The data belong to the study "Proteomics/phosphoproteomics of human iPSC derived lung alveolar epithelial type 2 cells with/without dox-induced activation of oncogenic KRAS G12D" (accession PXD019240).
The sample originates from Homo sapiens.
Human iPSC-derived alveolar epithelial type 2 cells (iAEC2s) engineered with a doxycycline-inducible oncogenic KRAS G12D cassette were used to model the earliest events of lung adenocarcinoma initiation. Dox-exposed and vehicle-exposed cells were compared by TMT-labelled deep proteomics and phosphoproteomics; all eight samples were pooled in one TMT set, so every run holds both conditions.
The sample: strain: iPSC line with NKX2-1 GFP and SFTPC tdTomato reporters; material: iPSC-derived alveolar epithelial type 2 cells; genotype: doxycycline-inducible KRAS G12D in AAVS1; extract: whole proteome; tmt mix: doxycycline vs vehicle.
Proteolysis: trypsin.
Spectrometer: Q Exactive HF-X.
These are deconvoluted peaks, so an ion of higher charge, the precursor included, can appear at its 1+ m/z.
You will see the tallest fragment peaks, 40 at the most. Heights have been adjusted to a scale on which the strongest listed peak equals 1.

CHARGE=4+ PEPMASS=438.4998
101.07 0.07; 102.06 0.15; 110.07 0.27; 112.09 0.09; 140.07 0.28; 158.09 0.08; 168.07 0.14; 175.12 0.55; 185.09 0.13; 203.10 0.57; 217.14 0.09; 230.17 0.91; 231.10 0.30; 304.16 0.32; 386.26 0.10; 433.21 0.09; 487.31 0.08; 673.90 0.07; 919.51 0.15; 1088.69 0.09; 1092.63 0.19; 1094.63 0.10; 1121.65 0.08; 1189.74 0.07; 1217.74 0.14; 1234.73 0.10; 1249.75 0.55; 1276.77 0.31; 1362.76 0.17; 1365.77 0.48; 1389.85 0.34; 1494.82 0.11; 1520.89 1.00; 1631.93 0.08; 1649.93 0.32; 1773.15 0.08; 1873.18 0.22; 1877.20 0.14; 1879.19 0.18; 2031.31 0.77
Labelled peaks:
  175.12 y1 +R
  304.16 y2 +E
  433.21 y3 +E
  919.51 y5 +K(+229.16)E
  1276.77 y6 +K(+229.16)
  1389.85 y7 +I
  1520.89 y8 +M
  1649.93 y9 +E
  231.10 b2 +TE
  1189.74 b6
  158.09 y1-NH3
  1631.93 y9-H2O
  203.10 a2
  487.31 internal-K(+229.16)E
  102.06 Imm-E
  112.09 Imm-R-NH3
  230.17 intact tag
Putative peptide: TEMIK(+229.16)K(+229.16)EEER
Posterior probability: 99%
Mods: a TMT 6/10/11-plex tag on K5 and a TMT 6/10/11-plex tag on K6
Formula: C69[13C]8H133N17[15N]2O24S
Calculated monoisotopic mass: 1749.9701 Da
Protein: RNA polymerase-associated protein LEO1 (LEO1, Q8WVC0)
Residues the ladder does not order: none